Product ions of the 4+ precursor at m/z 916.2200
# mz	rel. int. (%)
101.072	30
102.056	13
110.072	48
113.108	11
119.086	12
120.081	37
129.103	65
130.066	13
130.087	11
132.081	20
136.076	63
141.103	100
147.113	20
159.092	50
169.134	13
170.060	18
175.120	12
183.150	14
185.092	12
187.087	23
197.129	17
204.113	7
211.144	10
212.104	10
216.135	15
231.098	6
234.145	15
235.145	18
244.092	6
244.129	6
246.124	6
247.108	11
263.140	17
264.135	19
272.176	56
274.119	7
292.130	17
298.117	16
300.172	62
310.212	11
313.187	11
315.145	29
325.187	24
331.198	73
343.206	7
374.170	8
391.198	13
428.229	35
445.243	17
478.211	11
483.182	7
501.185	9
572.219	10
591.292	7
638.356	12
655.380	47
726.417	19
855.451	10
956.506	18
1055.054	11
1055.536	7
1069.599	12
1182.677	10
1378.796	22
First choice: IWQYVYSKDQLQTFSEEHPVLLTEAPLNPSK with an M+1 precursor [0.85]
Modifications: none
Molecular formula: C169H254N40O51
Monoisotopic mass: 3659.8512 Da
Bond coverage: 15 of 30
Protein: Beta-centractin (ACTR1B, P42025)
Location: 89-119
Protein's organism: Homo sapiens
Neutral mass: 3660.851 Da (M+1 peak)
Residues the ladder does not order: I1-W2, V5-Q12, T13-H18, P19-V20, P26-L27
Peak annotations: 147.113 y1, 234.145 y2, 331.198 y3, 445.243 y4, 655.380 y6, 726.417 y7, 855.451 y8, 956.506 y9, 1069.599 y10, 1182.677 y11, 1378.796 y13, 1055.054 y19^2, 300.172 b2, 428.229 b3, 591.292 b4, 129.103 y1-H2O, 130.087 y1-NH3, 216.135 y2-H2O, 313.187 y3-H2O, 638.356 y6-NH3, 272.176 a2, 169.134 int(PV-CO), 183.150 int(PL-CO), 185.092 int(PS), 197.129 int(PV), 211.144 int(PL), 212.104 int(NP), 231.098 int(TE), 235.145 int(YV-CO), 244.092 int(DQ), 244.129 int(KD), 263.140 int(YV), 264.135 int(QY-CO), 292.130 int(QY), 310.212 int(PVL), 315.145 int(WQ), 325.187 int(PLN), 391.198 int(QYV), 478.211 int(WQY), 483.182 int(SEEH), 101.072 immonium Q, 102.056 immonium E, 110.072 immonium H, 120.081 immonium F, 136.076 immonium Y, 159.092 immonium W

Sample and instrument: Sample organism: Homo sapiens. The sample: material: peripheral blood mononuclear cells; treatment: inflammatory stimulation plus dexamethasone; extract: cytoplasmic proteins. Digestion was done with trypsin. The fragments were produced by HCD.